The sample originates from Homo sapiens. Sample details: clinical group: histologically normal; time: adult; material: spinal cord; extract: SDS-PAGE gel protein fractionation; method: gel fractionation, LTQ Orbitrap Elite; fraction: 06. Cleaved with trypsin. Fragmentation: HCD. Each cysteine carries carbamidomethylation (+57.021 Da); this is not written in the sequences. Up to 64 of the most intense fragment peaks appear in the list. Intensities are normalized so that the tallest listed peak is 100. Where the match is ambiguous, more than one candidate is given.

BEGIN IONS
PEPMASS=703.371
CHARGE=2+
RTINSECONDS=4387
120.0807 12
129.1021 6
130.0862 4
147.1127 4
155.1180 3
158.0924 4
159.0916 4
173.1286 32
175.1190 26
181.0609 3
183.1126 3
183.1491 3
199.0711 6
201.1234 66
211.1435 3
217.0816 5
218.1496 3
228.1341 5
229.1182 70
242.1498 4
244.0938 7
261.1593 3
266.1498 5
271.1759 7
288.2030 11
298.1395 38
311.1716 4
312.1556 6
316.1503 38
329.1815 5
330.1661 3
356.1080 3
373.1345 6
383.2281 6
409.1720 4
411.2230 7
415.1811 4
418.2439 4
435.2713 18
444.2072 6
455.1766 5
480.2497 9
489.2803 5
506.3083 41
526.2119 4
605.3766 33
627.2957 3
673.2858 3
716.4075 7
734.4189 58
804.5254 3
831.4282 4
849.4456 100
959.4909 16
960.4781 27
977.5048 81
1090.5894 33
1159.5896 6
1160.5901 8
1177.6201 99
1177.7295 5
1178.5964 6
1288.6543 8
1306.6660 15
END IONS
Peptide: VQ(deam)SLQDEVAFLR
Match probability: 0.99
PTMs: deamidation on Q2
Elemental formula: C62H100N16O21
Matched intensity: 88%
Protein: Neurofilament medium polypeptide (NEFM, P07197)
Residues: 224-235
Taxon: Homo sapiens
Residues whose order the peaks leave open: none
Interpreted peaks: 849.45 is y7 | 1177.62 is y10 | 977.50 is y8 | 229.12 is b2 | 201.12 is a2 | 734.42 is y6 | 506.31 is y4 | 298.14 is b3-H2O | 316.15 is b3 | 605.38 is y5 | 1090.59 is y9 | 960.48 is y8-NH3 | 175.12 is y1 | 435.27 is y3 | 959.49 is y8-H2O | 1306.67 is y11 | 120.08 is imm F | 288.20 is y2 | 480.25 is y8-H2O 2+ | 1160.59 is y10-NH3 | 1288.65 is y11-H2O | 244.09 is int QD | 411.22 is b4-H2O | 271.18 is y2-NH3 | 716.41 is y6-H2O | 199.07 is int Q(deam)S-H2O | 444.21 is int SLQD | 373.13 is int QDE | 312.16 is int Q(deam)SL-H2O | 217.08 is int Q(deam)S | 329.18 is int SLQ | 489.28 is y4-NH3 | 415.18 is int DEVA | 418.24 is y3-NH3 | 242.15 is int LQ | 831.43 is y7-H2O | 311.17 is int SLQ-H2O | 158.09 is y1-NH3 | 261.16 is int FL | 330.17 is int Q(deam)SL